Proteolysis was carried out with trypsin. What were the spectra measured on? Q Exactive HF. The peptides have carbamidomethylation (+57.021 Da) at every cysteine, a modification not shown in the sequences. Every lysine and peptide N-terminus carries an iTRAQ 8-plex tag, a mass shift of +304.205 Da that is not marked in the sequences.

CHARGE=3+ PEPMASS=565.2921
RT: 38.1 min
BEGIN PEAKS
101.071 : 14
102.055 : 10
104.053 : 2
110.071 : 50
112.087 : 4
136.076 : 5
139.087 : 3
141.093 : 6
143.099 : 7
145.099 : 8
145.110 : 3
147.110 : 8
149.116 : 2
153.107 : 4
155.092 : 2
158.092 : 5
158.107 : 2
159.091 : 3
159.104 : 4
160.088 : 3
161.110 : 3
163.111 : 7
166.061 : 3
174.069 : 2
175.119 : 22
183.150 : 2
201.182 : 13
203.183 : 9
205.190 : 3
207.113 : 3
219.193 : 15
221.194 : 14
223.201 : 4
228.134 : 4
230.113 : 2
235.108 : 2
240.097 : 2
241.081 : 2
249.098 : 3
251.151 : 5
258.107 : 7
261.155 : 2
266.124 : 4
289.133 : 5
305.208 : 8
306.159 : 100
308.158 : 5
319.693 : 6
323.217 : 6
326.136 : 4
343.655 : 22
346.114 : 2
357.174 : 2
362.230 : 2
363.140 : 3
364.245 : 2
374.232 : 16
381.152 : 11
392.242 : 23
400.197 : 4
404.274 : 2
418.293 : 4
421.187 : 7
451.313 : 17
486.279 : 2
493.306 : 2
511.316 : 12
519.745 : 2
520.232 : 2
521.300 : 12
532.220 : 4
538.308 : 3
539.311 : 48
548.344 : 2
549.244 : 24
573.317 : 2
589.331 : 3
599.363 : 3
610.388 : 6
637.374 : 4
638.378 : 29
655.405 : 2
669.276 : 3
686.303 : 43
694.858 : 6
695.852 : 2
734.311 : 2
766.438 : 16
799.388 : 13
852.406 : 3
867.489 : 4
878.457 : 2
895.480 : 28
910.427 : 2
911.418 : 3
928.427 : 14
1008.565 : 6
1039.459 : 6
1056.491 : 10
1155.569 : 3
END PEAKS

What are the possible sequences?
{"SFVQEIHQDMR": "firm, 99%"}

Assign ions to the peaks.
306.159 [y(2)], 110.071 [H immonium], 539.311 [b(2)], 686.303 [y(5)], 638.378 [b(3)], 895.480 [b(5)], 549.244 [y(4)], 392.242 [b(1)], 175.119 [y(1)], 343.655 [y(5)++], 766.438 [b(4)], 101.071 [Q immonium], 928.427 [y(7)], 799.388 [y(6)], 521.300 [b(2)-H2O], 511.316 [a(2)], 381.152 [int HQD], 1056.491 [y(8)], 102.055 [E immonium], 258.107 [int QE], 421.187 [y(3)], 1008.565 [b(6)], 610.388 [a(3)], 694.858 [b(9)++], 1039.459 [y(8)-NH3], 251.151 [int IH], 289.133 [y(2)-NH3], 158.092 [y(1)-NH3], 867.489 [a(5)], 266.124 [y(4)-H2O++], 228.134 [int VQ], 532.220 [y(4)-NH3], 112.087 [R-NH3 immonium], 400.197 [y(6)++], 669.276 [y(5)-NH3], 910.427 [y(7)-H2O], 520.232 [y(8)-NH3++], 240.097 [int QE-H2O], 573.317 [b(7)++], 104.053 [M immonium], 878.457 [b(5)-NH3], 364.245 [a(1)], 230.113 [int QE-CO], 357.174 [int VQE], 519.745 [y(8)-H2O++]

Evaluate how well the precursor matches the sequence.
By calculation the m/z is 565.2926, which means an error of -0.9 ppm.

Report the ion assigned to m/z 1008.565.
m/z 1008.565 is assigned as b(6), that is, the first 6 residues (SFVQEI), charge 1+.